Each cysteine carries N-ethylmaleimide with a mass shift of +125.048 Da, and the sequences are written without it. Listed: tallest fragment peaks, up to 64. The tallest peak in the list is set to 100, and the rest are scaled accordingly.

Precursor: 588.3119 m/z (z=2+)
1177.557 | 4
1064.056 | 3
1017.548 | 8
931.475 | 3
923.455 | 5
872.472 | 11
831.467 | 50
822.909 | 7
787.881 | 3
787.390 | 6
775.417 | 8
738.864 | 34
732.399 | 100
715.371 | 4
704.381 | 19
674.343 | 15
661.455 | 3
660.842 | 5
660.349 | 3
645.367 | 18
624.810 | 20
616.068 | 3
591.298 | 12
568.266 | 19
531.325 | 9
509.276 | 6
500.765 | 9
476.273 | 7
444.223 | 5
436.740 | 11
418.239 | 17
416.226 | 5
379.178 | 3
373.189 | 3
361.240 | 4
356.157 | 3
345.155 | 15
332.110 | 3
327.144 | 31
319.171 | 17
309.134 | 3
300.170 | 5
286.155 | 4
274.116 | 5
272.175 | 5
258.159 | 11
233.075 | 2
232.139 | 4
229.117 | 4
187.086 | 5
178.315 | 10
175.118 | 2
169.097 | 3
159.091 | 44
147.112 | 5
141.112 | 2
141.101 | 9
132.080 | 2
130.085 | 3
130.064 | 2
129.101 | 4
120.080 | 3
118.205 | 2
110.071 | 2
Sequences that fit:
- ASWVSNLVSGR	high, 99%
Modifications: none
Calculated monoisotopic mass: 1174.6095 Da
Measured neutral mass: 1174.609 Da
Order not shown by the fragments: A1-S2
Annotation: 159.091 = immonium W, 175.118 = y1+, 232.139 = y2+, 258.159 = WV-CO internal, 274.116 = SW internal, 286.155 = WV internal, 319.171 = y3+, 327.144 = b3-H2O+, 345.155 = b3+, 416.226 = a4+, 418.239 = y4+, 444.223 = b4+, 500.765 = y9-NH3++, 509.276 = y9++, 531.325 = y5+, 645.367 = y6+, 715.371 = y7-NH3+, 732.399 = y7+, 831.467 = y8+, 1017.548 = y9+

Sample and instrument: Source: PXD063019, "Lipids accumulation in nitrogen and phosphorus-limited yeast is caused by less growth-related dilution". Species listed for the study: Yarrowia lipolytica and Rhodotorula toruloides. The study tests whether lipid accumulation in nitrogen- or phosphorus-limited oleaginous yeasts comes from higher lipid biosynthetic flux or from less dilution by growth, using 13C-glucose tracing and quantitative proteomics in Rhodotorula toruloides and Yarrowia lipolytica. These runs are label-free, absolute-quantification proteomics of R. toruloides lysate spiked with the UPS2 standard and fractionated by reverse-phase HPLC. The sample: strain: IFO0880; material: cells; method: label-free data-dependent acquisition, Orbitrap Fusion Lumos. Peptides were generated by digestion with trypsin. Ion dissociation was performed by HCD.